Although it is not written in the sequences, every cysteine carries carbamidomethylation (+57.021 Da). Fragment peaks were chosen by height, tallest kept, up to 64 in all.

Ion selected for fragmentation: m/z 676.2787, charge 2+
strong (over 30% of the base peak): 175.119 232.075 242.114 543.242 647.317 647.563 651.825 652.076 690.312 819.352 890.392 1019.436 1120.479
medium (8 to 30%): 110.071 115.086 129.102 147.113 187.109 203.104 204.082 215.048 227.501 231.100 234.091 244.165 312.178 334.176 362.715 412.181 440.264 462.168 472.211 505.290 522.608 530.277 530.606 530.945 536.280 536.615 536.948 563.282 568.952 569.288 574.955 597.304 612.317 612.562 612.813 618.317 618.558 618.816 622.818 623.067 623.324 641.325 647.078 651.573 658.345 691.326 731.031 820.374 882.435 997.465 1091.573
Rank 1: ACTEAEFACHR - confident, 99%
Chemical formula: C54H82N18O19S2
Calculated monoisotopic mass: 1350.5445 Da
Precursor mass error: -1.2 ppm
Share of listed intensity explained: 39%
From protein: Basement membrane-specific heparan sulfate proteoglycan core protein (HSPG2, A0AAA9TDR0)
Taxon: Bos taurus
Neutral mass: 1350.543 Da
Matched peaks:
110.071  imm(H)
175.119  y1
204.082  a2
232.075  b2
312.178  y2
462.168  b4
472.211  y3
543.242  y4
690.312  y5
819.352  y6
890.392  y7
1019.436  y8
1120.479  y9

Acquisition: In terms of species, the sample is from Bos taurus. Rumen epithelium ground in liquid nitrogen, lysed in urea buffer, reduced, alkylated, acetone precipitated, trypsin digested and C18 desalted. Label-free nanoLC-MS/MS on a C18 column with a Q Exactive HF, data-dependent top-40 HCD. The sample: strain: Holstein; material: rumen epithelium. Protease: trypsin. Data were collected with HCD fragmentation on Q Exactive HF.